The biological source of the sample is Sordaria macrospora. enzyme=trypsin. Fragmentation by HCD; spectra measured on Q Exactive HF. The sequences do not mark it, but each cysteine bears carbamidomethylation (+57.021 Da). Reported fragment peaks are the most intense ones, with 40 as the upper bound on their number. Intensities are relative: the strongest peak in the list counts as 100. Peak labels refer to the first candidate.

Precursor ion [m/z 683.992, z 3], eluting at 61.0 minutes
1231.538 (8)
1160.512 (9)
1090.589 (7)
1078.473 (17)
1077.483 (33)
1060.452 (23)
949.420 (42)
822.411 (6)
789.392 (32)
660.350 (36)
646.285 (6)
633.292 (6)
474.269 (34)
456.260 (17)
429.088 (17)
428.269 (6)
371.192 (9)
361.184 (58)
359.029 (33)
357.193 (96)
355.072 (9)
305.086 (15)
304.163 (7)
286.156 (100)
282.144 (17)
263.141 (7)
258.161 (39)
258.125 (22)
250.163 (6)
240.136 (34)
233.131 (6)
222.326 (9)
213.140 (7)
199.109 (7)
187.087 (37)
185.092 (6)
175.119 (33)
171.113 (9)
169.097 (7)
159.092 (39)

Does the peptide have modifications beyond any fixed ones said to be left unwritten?
Yes, the peptide is modified: oxidation on M9.

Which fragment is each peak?
- 175.12: y1
- 304.16: y2
- 361.18: y3
- 474.27: y4
- 660.35: y5
- 789.39: y6
- 949.42: y7
- 1077.48: y8
- 286.16: b2
- 357.19: b3
- 456.26: b4
- 1060.45: y8-NH3
- 1160.51: y9-CH4SO
- 258.16: a2
- 428.27: a4
- 171.11: internal AV
- 199.11: internal PT
- 258.13: internal WA
- 371.19: internal PTTA
- 646.29: internal PTTAM[Oxidation]Q
- 159.09: Imm-W

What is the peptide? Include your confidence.
VWAVPTTAM[Oxidation]QCEWLGER 0.99

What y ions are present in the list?
y1, y2, y3, y4, y5, y6, y7 and y8.